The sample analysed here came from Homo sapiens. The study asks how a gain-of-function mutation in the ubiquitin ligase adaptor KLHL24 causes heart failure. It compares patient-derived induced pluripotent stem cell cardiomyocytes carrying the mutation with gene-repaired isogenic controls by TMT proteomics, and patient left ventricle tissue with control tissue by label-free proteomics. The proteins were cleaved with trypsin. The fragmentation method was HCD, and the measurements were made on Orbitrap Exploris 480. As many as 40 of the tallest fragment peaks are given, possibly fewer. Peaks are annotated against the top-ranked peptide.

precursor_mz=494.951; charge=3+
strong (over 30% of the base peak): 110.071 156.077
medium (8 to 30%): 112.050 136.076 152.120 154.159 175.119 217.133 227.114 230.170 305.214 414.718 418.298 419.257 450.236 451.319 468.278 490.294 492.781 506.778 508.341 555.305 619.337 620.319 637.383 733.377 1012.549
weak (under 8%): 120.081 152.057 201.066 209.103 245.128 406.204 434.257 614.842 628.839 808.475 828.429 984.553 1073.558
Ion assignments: y1 +K[TMTpro] (451.319); y2 +G (508.341); y3 +E (637.383); b1 +[TMTpro]-N (419.257); b2 +A (490.294); b3 +E (619.337); b4 +N (733.377); whole tag (305.214)
ID: [TMTpro]-NAENLEGK[TMTpro] [99%]
Elemental formula: C51[13C]14H109N13[15N]4O21
Calculated monoisotopic mass: 1481.8335 Da
Source protein: Thyroid receptor-interacting protein 11 (TRIP11, Q15643)
Organism: Homo sapiens
Measured neutral mass: 1481.831 Da
Order not fixed by the main ion series: none